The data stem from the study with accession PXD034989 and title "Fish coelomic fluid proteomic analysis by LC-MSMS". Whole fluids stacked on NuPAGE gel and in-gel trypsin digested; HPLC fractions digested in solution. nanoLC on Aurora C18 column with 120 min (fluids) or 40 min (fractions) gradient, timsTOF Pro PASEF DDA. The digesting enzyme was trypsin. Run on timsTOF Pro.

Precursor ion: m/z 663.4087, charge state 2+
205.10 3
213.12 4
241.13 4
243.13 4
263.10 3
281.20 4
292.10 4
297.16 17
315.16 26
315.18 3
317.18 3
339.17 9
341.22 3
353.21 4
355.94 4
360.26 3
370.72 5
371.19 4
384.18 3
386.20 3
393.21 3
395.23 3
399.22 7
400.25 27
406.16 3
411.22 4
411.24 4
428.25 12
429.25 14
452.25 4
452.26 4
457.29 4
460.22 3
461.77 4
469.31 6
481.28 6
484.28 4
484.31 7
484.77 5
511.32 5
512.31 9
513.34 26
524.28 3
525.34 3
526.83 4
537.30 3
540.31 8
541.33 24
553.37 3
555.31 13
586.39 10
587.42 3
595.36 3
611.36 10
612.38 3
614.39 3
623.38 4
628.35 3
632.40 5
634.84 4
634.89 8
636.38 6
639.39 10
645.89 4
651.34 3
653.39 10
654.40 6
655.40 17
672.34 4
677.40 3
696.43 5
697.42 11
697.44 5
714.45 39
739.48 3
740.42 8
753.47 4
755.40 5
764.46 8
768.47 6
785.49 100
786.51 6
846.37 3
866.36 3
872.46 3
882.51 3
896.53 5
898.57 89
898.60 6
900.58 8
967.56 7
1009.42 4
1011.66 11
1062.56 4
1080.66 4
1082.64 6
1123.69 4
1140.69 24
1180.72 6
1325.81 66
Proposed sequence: GKELLAQVQLVK [0.99]
PTMs: none
Chemical formula: C60H108N16O17
Calculated mass: 1324.8078 Da
Precursor error: -3.8 ppm
Share of listed intensity explained: 60%
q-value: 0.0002
Protein: Prothrombin (LOC113051457, A0A6P6KH95)
Location: 249-260
Observed mass: 1324.803 Da
Fragment ions:
mz,ion
297.16,b3-H2O
315.16,b3
341.22,int(VQL)
370.72,b7^2
400.25,a4
411.22,b4-NH3
428.25,b4
469.31,y4-H2O
484.28,b9^2
484.31,int(KELL)
513.34,a5
541.33,b5
586.39,y5
612.38,b6
634.89,y11^2
654.40,parent-H2O^2
697.42,y6-NH3
714.45,y6
740.42,b7
768.47,y7-NH3
785.49,y7
898.57,y8
967.56,b9
1011.66,y9
1123.69,y10-NH3
1140.69,y10
1325.81,parent